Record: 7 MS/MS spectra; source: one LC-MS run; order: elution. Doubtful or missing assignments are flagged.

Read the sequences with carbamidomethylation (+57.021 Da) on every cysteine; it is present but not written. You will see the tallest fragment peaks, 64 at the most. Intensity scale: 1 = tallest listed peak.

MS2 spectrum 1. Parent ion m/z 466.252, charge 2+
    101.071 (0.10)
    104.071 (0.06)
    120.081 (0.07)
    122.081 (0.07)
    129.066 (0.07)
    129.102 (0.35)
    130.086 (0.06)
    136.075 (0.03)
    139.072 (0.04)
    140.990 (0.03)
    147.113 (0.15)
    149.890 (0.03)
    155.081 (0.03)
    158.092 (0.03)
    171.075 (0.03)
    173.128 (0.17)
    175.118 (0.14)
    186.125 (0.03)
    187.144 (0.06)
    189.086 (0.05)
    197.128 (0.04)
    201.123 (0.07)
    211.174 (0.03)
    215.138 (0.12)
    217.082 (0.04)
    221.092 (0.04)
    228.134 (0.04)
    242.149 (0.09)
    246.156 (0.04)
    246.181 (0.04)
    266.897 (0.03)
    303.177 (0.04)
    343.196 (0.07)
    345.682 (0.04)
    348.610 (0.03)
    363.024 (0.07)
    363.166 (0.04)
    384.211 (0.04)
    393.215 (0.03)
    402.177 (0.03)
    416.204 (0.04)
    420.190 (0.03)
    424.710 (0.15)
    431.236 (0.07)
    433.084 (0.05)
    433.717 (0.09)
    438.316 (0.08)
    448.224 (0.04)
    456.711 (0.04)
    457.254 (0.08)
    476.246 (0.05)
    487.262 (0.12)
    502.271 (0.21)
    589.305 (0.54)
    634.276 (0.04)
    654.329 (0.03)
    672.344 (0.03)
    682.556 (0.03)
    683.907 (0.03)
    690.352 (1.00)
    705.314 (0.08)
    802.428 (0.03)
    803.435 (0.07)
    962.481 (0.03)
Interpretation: GAITSAQQR
Probability correct: 99%
Other possibilities: none found
Cleavages seen: 7 of 8
Peaks accounted for: 101.071 a2 | 129.066 b2 | 158.092 y1-NH3 | 171.075 int(TS-H2O) | 175.118 y1 | 187.144 int(IT-CO) | 189.086 int(TS) | 197.128 int(IT-H2O) | 215.138 int(IT) | 242.149 b3 | 303.177 y2 | 343.196 b4 | 345.682 y6^2 | 393.215 y7-H2O^2 | 431.236 y3 | 502.271 y4 | 589.305 y5 | 672.344 y6-H2O | 690.352 y6 | 803.435 y7

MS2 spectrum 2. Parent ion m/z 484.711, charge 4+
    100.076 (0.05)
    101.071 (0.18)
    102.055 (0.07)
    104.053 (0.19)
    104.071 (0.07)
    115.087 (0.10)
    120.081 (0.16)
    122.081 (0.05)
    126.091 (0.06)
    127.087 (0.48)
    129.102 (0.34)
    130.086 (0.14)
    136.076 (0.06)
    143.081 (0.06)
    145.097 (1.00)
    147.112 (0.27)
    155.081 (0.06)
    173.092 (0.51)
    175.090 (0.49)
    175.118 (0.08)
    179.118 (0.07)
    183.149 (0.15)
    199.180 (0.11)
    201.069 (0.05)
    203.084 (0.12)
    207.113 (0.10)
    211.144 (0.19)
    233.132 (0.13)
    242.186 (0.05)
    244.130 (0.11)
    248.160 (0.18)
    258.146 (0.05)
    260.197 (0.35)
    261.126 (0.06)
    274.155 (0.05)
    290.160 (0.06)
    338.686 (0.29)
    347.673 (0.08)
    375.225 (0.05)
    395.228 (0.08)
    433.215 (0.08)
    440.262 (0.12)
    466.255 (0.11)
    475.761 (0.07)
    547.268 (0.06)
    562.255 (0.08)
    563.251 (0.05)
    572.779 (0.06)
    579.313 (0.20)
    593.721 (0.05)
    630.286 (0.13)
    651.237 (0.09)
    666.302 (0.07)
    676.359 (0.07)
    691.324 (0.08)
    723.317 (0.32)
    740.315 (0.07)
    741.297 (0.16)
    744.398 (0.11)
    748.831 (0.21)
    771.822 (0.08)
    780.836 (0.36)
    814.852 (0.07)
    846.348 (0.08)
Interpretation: TAAMDGEDGHDANM[+15.9949]KDIK selected as M+1
Probability correct: 95%
Other possibilities: none found
Cleavages seen: 9 of 17
Peaks accounted for: 102.055 immonium E | 104.053 immonium M | 129.102 y1-H2O | 130.086 y1-NH3 | 145.097 a2 | 147.112 y1 | 155.081 b2-H2O | 173.092 b2 | 242.186 y2-H2O | 244.130 b3 | 260.197 y2 | 375.225 y3 | 572.779 y10^2 | 630.286 y11^2 | 691.324 y13-CH4SO^2 | 723.317 y13^2 | 748.831 y14-CH4SO^2 | 771.822 y14-H2O^2 | 780.836 y14^2 | 846.348 y15^2

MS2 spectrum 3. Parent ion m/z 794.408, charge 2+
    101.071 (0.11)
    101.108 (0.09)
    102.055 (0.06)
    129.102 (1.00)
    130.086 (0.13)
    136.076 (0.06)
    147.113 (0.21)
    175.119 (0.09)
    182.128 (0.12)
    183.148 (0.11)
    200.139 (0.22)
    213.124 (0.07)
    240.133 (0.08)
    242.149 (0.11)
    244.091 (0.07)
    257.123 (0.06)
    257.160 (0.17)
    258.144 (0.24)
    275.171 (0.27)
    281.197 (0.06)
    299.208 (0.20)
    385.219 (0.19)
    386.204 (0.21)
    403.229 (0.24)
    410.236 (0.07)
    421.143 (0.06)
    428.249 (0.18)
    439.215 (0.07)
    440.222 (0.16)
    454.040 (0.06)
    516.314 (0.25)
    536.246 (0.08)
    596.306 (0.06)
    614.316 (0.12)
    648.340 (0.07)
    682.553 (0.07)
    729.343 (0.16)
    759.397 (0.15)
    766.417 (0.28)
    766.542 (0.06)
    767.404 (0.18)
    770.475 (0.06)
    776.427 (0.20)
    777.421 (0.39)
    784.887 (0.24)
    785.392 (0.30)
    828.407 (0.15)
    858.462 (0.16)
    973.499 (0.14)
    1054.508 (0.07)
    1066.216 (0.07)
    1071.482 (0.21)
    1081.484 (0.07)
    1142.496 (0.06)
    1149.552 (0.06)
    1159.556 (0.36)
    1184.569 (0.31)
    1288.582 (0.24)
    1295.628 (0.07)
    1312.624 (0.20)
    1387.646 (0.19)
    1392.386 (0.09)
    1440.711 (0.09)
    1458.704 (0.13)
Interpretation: KAVEGEDVNEIQQK selected as M+1
Probability correct: 99%
Other possibilities: none found
Cleavages seen: 11 of 13
Peaks accounted for: 101.071 immonium Q | 101.108 a1 | 102.055 immonium E | 129.102 y1-H2O | 130.086 y1-NH3 | 147.113 y1 | 182.128 b2-H2O | 200.139 b2 | 242.149 int(IQ) | 244.091 int(NE) | 257.123 int(QQ) | 257.160 y2-H2O | 258.144 y2-NH3 | 275.171 y2 | 281.197 b3-H2O | 299.208 b3 | 385.219 y3-H2O | 386.204 y3-NH3 | 403.229 y3 | 410.236 b4-H2O | 428.249 b4 | 516.314 y4 | 536.246 b10^2 | 596.306 b6-H2O | 614.316 b6 | 729.343 b7 | 759.397 y6 | 784.887 precursor-H2O^2 | 785.392 precursor-NH3^2 | 828.407 b8 | 858.462 y7 | 973.499 y8 | 1071.482 b10 | 1159.556 y10 | 1184.569 b11 | 1288.582 y11 | 1295.628 b12-NH3 | 1312.624 b12 | 1387.646 y12 | 1440.711 b13 | 1458.704 y13

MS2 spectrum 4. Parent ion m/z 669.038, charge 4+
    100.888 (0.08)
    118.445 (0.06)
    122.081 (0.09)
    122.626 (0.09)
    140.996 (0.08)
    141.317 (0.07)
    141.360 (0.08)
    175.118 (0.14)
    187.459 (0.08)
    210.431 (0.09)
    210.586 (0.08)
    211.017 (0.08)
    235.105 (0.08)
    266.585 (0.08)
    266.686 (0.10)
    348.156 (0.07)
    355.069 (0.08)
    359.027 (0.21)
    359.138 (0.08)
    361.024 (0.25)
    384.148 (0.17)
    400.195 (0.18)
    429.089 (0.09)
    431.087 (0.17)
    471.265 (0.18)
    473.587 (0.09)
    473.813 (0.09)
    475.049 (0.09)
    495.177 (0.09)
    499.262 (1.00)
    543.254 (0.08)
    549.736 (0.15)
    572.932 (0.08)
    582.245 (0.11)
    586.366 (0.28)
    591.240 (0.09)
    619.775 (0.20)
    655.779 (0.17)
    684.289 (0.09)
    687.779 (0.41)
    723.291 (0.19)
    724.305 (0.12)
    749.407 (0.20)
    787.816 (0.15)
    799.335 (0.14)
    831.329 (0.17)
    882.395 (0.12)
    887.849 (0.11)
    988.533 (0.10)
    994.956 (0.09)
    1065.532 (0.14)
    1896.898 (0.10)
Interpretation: RGDAVPNGDQSEAPDSHM[+15.9949]DEEATAR selected as M+2
Probability correct: 75%
Other possibilities: RGDAVPNGDQ[+0.9840]SEAPDSHM[+15.9949]DEEATAR selected as M+1 - 5%
Deamidation and a 13C precursor both add about 1 Da.
Peaks accounted for for the first candidate: 175.118 y1 | 384.148 int(PNGD) | 400.195 b4 | 471.265 a5 | 499.262 b5 | 655.779 y12-CH4SO^2 | 687.779 y12^2 | 723.291 y13^2 | 787.816 y14^2 | 799.335 y15-CH4SO^2 | 831.329 y15^2 | 882.395 b9

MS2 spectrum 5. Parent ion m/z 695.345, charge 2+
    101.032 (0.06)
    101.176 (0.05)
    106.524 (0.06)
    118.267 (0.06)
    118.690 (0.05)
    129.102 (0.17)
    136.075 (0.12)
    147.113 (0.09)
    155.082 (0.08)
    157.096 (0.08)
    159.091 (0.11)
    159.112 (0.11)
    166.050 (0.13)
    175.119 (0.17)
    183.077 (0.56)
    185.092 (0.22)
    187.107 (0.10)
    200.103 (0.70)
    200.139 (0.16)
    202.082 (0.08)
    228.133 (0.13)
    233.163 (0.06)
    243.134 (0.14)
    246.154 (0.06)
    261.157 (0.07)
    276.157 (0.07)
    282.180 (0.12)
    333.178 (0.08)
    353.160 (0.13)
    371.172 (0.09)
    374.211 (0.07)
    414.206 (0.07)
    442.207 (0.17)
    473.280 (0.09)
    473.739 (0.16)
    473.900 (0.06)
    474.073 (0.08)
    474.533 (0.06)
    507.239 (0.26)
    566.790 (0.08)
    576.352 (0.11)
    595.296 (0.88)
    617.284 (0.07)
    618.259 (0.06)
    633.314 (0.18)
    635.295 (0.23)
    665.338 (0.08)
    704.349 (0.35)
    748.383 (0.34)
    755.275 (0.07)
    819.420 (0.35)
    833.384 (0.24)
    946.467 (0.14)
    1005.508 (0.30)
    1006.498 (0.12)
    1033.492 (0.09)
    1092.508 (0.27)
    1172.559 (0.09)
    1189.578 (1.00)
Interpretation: AQPSWALQSSGEK selected as M+1
Probability correct: 99%
Other possibilities: none found
Cleavages seen: 9 of 12
Peaks accounted for: 129.102 y1-H2O | 147.113 y1 | 157.096 int(PS-CO) | 159.091 immonium W | 183.077 b2-NH3 | 185.092 int(PS) | 200.103 b2 | 276.157 y2 | 333.178 y3 | 353.160 int(PSW-H2O) | 371.172 int(PSW) | 442.207 int(PSWA) | 507.239 y5 | 595.296 y11^2 | 617.284 y6-H2O | 635.295 y6 | 748.383 y7 | 819.420 y8 | 1005.508 y9 | 1172.559 y11-NH3 | 1189.578 y11

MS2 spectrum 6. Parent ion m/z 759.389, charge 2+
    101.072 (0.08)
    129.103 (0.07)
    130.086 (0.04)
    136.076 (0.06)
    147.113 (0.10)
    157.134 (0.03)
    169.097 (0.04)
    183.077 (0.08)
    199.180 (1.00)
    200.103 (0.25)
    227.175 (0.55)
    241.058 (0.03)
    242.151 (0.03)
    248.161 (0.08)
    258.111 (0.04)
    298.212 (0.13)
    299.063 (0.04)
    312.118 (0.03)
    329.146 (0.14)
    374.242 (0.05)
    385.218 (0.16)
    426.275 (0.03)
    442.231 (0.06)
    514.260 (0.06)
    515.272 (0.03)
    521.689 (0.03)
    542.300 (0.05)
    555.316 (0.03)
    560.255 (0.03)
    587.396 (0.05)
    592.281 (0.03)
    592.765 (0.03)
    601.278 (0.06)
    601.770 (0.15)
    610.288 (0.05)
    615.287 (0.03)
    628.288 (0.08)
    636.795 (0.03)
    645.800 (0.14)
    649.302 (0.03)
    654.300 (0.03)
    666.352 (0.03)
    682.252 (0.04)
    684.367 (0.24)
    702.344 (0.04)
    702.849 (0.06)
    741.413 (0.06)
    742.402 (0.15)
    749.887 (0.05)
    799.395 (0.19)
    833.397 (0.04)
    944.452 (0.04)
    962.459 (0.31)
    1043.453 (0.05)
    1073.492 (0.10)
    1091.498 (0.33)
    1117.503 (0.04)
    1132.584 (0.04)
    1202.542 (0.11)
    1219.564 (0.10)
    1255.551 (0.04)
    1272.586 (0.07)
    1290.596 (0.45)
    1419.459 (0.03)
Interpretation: IIAQEYDGLEHTK selected as M+1
Probability correct: 99%
Other possibilities: none found
Cleavages seen: 11 of 12
Peaks accounted for: 101.072 immonium Q | 129.103 y1-H2O | 130.086 y1-NH3 | 136.076 immonium Y | 147.113 y1 | 199.180 a2 | 200.103 int(AQ) | 227.175 b2 | 248.161 y2 | 258.111 int(QE) | 298.212 b3 | 329.146 int(AQE) | 385.218 y3 | 426.275 b4 | 442.231 int(IAQE) | 514.260 y4 | 555.316 b5 | 601.278 y10-H2O^2 | 601.770 y10-NH3^2 | 610.288 y10^2 | 636.795 y11-H2O^2 | 645.800 y11^2 | 666.352 y6-H2O | 684.367 y6 | 702.344 y12^2 | 702.849 y12^2 M+1 | 749.887 precursor-H2O^2 | 799.395 y7 | 833.397 b7 | 944.452 y8-H2O | 962.459 y8 | 1073.492 y9-H2O | 1091.498 y9 | 1202.542 y10-NH3 | 1219.564 y10 | 1272.586 y11-H2O | 1290.596 y11

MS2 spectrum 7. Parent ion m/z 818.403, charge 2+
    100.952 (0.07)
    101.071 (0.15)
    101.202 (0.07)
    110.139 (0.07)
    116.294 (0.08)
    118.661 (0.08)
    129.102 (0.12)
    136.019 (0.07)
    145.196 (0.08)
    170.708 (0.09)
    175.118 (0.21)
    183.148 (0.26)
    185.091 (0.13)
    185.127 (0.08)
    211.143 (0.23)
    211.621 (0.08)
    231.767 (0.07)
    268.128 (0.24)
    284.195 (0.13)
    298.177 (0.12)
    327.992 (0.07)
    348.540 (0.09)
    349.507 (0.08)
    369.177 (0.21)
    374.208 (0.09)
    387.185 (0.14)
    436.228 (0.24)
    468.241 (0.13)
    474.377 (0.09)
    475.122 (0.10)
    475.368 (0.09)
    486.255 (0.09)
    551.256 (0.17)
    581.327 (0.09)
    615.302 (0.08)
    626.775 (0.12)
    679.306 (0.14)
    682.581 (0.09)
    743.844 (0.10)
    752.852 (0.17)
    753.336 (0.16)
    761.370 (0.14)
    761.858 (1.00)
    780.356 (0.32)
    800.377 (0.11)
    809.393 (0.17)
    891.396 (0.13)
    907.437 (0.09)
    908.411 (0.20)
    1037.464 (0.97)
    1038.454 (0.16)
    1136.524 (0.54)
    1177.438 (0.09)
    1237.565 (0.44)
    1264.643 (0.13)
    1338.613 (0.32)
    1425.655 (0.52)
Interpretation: IPSTTVEQTQN[+0.9840]NFR
Probability correct: 98%
Other possibilities: none found
Cleavages seen: 12 of 13
Peaks accounted for: 101.071 immonium Q | 175.118 y1 | 183.148 a2 | 185.091 int(PS) | 211.143 b2 | 298.177 b3 | 387.185 int(PSTT) | 436.228 y3 | 486.255 int(PSTTV) | 551.256 y4 | 581.327 b6-H2O | 679.306 y5 | 752.852 y13-H2O^2 | 753.336 y13-NH3^2 | 761.858 y13^2 | 780.356 y6 | 809.393 precursor-H2O^2 | 891.396 y7-NH3 | 908.411 y7 | 1037.464 y8 | 1136.524 y9 | 1237.565 y10 | 1338.613 y11 | 1425.655 y12

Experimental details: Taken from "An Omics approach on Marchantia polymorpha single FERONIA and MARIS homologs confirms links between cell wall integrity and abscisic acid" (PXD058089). The sample was prepared from Marchantia polymorpha. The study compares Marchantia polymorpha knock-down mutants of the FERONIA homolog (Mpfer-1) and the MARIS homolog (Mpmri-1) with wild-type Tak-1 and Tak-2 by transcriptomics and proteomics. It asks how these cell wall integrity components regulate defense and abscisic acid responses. Sample conditions: run type: fraction series; material: thallus with rhizoids; pooled conditions: Tak-1, Tak-2, Mpfer-1, Mpmri-1; extract: strong cation exchange fractionation; fraction: SCX fraction 6. Protease for the digest: trypsin. Fragmentation was carried out by HCD, with Q Exactive Plus as the instrument.